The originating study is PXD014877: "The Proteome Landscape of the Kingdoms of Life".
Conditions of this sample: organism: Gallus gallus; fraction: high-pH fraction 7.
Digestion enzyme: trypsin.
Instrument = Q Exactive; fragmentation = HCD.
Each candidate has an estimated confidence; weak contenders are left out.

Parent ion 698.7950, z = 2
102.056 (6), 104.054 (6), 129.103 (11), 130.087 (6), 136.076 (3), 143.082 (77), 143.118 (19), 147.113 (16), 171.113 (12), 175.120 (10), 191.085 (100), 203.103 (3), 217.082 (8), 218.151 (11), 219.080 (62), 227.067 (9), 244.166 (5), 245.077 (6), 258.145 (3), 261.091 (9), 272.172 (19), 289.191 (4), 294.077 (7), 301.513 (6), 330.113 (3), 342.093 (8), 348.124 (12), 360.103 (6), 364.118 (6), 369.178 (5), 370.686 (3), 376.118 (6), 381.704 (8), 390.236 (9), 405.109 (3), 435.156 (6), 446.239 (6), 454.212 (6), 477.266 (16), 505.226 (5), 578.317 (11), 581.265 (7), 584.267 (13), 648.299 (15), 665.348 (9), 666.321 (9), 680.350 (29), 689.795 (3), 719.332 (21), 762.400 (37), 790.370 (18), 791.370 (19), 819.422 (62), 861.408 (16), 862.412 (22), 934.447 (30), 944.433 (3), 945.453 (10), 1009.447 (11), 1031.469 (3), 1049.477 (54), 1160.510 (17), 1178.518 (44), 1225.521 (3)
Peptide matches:
#1 SMEDDGPSTSTAAK | 0.90
Elemental formula: C54H89N15O26S
Calculated monoisotopic mass: 1395.5824 Da
Backbone bonds with an ion: 12 of 13
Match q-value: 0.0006
Precursor neutral mass: 1395.575 Da
Peak identities:
102.056 6 imm. E
104.054 6 imm. M
129.103 11 y1-H2O
130.087 6 y1-NH3
136.076 3 unknown
143.082 77 internal-AA
143.118 19 unknown
147.113 16 y1
171.113 12 unknown
175.120 10 unknown
191.085 100 a2
203.103 3 unknown
217.082 8 internal-ED-CO
218.151 11 y2
219.080 62 b2
227.067 9 internal-ED-H2O
244.166 5 unknown
245.077 6 internal-ED
258.145 3 unknown
261.091 9 internal-ME
272.172 19 unknown
289.191 4 y3
294.077 7 unknown
301.513 6 unknown
330.113 3 b3-H2O
342.093 8 internal-EDD-H2O
348.124 12 b3
360.103 6 internal-EDD
364.118 6 unknown
369.178 5 unknown
370.686 3 unknown
376.118 6 internal-MED
381.704 8 y8 2+
390.236 9 y4
405.109 3 unknown
435.156 6 unknown
446.239 6 unknown
454.212 6 unknown
477.266 16 y5
505.226 5 unknown
578.317 11 y6
581.265 7 unknown
584.267 13 unknown
648.299 15 unknown
665.348 9 y7
666.321 9 unknown
680.350 29 unknown
689.795 3 precursor-H2O 2+
719.332 21 unknown
762.400 37 y8
790.370 18 unknown
791.370 19 unknown
819.422 62 y9
861.408 16 unknown
862.412 22 unknown
934.447 30 y10
944.433 3 unknown
945.453 10 unknown
1009.447 11 unknown
1031.469 3 y11-H2O
1049.477 54 y11
1160.510 17 y12-H2O
1178.518 44 y12
1225.521 3 unknown
Likely co-fragmented peptide: AVSEM[Oxidation]AAASDEAAR (2+), giving b2 = 171.113, y1 = 175.120, b3 = 258.145, y4 = 446.239, y6 = 648.299, y7 = 719.332, y8 = 790.370, y9 = 861.408